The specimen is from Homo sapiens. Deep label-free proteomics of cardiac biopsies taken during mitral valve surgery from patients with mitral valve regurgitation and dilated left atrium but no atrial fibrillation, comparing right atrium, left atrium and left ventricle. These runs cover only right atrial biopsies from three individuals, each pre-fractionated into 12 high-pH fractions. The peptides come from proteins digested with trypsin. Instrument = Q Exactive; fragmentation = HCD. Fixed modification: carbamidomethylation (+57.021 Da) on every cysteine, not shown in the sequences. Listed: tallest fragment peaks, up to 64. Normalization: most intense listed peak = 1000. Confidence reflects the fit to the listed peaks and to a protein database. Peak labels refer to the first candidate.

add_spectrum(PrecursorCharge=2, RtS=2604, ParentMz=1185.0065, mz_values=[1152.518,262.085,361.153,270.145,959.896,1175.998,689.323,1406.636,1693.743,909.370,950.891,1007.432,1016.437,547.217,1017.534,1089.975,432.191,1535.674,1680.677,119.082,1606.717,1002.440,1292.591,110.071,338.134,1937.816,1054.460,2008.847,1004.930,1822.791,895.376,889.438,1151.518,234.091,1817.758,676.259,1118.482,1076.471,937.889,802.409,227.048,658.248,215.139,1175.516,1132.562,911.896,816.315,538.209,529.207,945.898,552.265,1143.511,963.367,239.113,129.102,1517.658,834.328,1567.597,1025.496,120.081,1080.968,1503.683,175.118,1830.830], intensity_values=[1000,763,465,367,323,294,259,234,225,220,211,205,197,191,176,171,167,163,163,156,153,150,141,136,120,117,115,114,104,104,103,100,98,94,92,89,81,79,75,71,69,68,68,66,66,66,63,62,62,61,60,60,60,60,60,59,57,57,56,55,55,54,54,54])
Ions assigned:
338.13,y3 +FGD
552.27,y5 +TL
689.32,y6 +H
802.41,y7 +L
889.44,y8 +S
1017.53,y9 +K
1132.56,y10 +D
1292.59,y11 +C
1406.64,y12 +N
1535.67,y13 +E
1606.72,y14 +A
1693.74,y15 +S
1822.79,y16 +E
911.90,y16++
1937.82,y17 +D
2008.85,y18 +A
1004.93,y18++
1054.46,y19++ +V
262.09,b2 +TC
361.15,b3 +V
432.19,b4 +A
547.22,b5 +D
676.26,b6 +E
834.33,b8 +SA
963.37,b9 +E
1567.60,b14
1680.68,b15 +L
909.37,b16++ +H
959.90,b17++ +T
1016.44,b18++ +L
1089.98,b19++ +F
1118.48,b20++ +G
1517.66,y13-H2O
529.21,b5-H2O
658.25,b6-H2O
816.32,b8-H2O
950.89,b17-H2O++
1007.43,b18-H2O++
1080.97,b19-H2O++
234.09,a2
1176.00,p-H2O++
215.14,TL internal
239.11,HT internal
110.07,immonium H
120.08,immonium F
Likeliest peptide: TCVADESAENCDKSLHTLFGD (confidence 99%)
Molecular formula: C96H149N27O39S2
Bonds covered: 19 of 20
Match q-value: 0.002
Species: Homo sapiens
Measured neutral mass: 2367.998 Da
Order taken from the database: T1-C2